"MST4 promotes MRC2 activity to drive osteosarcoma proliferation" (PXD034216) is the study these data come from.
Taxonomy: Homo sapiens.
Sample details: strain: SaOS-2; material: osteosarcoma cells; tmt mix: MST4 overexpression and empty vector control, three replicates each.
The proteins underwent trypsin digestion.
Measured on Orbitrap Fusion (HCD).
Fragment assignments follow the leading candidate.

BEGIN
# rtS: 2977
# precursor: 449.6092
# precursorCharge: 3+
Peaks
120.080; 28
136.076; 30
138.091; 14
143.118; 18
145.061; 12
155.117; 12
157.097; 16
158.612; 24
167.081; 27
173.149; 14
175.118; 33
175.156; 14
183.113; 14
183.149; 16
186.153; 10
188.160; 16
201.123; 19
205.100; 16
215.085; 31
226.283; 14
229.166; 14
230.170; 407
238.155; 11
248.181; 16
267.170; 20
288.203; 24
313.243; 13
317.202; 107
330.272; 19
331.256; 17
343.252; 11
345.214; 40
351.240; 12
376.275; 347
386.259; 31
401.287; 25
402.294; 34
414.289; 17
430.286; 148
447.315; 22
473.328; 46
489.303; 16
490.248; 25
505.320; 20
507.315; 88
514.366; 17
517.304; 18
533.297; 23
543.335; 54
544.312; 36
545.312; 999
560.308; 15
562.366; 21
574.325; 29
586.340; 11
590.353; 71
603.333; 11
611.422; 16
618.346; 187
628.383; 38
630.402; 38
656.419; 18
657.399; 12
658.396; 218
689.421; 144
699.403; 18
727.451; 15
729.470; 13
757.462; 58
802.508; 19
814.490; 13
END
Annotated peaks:
376.275  y1 +K(tmt)
507.315  y2 +M
590.353  y3 +T(-h2o)
689.421  y4 +V
345.214  y4(2+)
802.508  y5 +L
317.202  b1 +(tmt)-S
430.286  b2 +L
545.312  b3 +D
658.396  b4 +L
757.462  b5 +V
489.303  y2-18
402.294  a2
630.402  a4
729.470  a5
155.117  int(VT(-h2o)-28)
183.113  int(VT(-h2o))
215.085  int(T(-h2o)M)
230.170  tag ion
Likeliest peptide: (tmt)-SLDLVT(-h2o)MK(tmt)
Confidence: 0.90
Modifications: a TMT 6/10/11-plex tag on the N-terminus, dehydration on T6 and a TMT 6/10/11-plex tag on K8 | Elemental formula: C55[13C]8H109N11[15N]2O16S | Theoretical neutral mass: 1345.8045 Da | Mass error: +0.9 ppm | Observed mass: 1345.806 Da | Order not shown by the fragments: none